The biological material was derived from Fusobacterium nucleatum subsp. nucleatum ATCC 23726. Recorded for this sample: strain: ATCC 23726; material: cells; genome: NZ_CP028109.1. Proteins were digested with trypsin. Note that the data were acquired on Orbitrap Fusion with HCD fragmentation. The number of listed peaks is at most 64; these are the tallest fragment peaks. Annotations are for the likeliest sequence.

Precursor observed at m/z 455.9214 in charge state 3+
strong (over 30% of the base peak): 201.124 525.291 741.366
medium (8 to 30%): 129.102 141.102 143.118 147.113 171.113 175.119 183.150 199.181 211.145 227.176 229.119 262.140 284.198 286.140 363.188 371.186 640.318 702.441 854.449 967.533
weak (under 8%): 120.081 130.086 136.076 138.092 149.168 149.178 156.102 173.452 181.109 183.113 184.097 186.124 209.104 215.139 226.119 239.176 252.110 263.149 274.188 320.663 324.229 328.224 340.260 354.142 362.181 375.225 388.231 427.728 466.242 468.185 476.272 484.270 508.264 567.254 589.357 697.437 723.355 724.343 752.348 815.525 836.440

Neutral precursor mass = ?
With 1.00728 as the proton mass, (m/z − 1.00728) × 3 = 1364.742 Da.

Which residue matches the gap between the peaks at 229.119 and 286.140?
That is a gap of 57.021, so it matches glycine (G) (residue mass 57.021).

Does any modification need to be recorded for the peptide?
None.

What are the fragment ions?
175.12 y1; 274.19 y2; 388.23 y3; 525.29 y4; 263.15 y4(2+); 640.32 y5; 320.66 y5(2+); 741.37 y6; 371.19 y6(2+); 854.45 y7; 427.73 y7(2+); 967.53 y8; 484.27 y8(2+); 229.12 b2; 286.14 b3; 508.26 y4-NH3; 723.36 y6-H2O; 724.34 y6-NH3; 362.18 y6-H2O(2+); 836.44 y7-H2O; 201.12 a2; 143.12 internal-LG-CO; 171.11 internal-LG; 199.18 internal-IL-CO; 215.14 internal-IT; 227.18 internal-IL; 252.11 internal-HN; 284.20 internal-LGI; 328.22 internal-LIT; 340.26 internal-ILI; 354.14 internal-TDH; 468.19 internal-TDHN

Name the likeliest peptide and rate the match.
DLGILITDHNVR
Match probability: 99%

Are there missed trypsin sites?
None.